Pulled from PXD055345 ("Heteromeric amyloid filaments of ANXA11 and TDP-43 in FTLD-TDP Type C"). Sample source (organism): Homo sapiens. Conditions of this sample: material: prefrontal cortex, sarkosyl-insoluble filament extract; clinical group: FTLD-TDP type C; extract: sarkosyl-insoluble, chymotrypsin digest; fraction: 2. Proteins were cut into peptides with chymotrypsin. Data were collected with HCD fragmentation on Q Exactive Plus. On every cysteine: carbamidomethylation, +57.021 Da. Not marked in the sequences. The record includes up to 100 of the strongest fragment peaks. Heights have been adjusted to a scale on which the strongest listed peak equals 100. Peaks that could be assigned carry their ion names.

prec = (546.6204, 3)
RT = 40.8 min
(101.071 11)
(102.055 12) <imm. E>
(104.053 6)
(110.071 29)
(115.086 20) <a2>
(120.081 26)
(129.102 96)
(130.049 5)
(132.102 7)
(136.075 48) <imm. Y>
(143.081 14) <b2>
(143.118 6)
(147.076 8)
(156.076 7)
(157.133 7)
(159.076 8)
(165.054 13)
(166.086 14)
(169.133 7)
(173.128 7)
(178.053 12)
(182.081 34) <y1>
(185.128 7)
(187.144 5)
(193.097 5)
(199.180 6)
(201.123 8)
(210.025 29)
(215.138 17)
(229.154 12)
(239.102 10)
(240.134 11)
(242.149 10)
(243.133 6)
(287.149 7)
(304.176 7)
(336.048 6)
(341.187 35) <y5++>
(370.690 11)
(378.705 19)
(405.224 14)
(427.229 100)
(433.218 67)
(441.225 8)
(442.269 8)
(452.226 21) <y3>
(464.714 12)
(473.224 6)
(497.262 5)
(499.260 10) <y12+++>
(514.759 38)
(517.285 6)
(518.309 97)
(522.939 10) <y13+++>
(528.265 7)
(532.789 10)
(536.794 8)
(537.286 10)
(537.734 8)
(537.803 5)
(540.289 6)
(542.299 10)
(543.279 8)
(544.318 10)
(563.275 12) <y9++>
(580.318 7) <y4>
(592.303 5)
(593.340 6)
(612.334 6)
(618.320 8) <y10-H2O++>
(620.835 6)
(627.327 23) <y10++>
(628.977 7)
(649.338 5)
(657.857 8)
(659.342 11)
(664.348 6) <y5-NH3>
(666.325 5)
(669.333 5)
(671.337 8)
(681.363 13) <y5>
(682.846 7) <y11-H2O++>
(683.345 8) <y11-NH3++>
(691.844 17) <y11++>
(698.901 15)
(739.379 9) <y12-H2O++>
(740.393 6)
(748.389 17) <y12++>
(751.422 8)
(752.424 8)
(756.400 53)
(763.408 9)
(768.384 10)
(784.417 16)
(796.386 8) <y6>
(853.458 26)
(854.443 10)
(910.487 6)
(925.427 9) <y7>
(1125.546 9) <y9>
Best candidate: AALEKSLEDTKNRY (prob. 0.99)
PTMs: none | Molecular formula: C70H116N20O25 | Error: -1.6 ppm | Cleavages seen: 11 of 13 | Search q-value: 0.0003 | From protein: Keratin, type I cytoskeletal 9 (KRT9, P35527) | Location: 392-405